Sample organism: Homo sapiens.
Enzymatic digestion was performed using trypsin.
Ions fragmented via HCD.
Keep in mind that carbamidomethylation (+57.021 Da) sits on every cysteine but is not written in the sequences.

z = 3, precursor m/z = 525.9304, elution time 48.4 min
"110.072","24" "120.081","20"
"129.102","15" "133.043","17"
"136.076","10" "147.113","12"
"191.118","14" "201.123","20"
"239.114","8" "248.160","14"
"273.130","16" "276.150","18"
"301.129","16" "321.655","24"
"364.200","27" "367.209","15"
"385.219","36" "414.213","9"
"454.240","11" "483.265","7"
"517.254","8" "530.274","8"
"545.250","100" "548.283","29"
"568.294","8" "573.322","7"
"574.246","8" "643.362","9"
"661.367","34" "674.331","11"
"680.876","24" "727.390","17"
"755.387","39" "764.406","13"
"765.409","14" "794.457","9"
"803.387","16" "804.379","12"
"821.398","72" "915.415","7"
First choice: DLRCPLCLYHTK (prob. 0.99)
Elemental formula: C68H110N20O19S2
Monoisotopic mass: 1574.7698 Da
Matched intensity: 76%
Backbone bonds with an ion: 9 of 11
Protein: Zinc finger protein 462 (ZNF462, Q96JM2)
Order taken from the database: D1-L2, Y9-H10
Peaks accounted for: 147.113 y1; 248.160 y2; 548.283 y4; 661.367 y5; 821.398 y6; 674.331 y10^2; 385.219 b3; 545.250 b4; 273.130 b4^2; 321.655 b5^2; 755.387 b6; 915.415 b7; 129.102 y1-H2O; 530.274 y4-H2O; 643.362 y5-H2O; 803.387 y6-H2O; 367.209 b3-H2O; 201.123 a2; 517.254 a4; 727.390 a6; 239.114 int HT; 301.129 int YH; 414.213 int LYH; 574.246 int CLYH; 110.072 H immonium; 133.043 C(cam) immonium; 136.076 Y immonium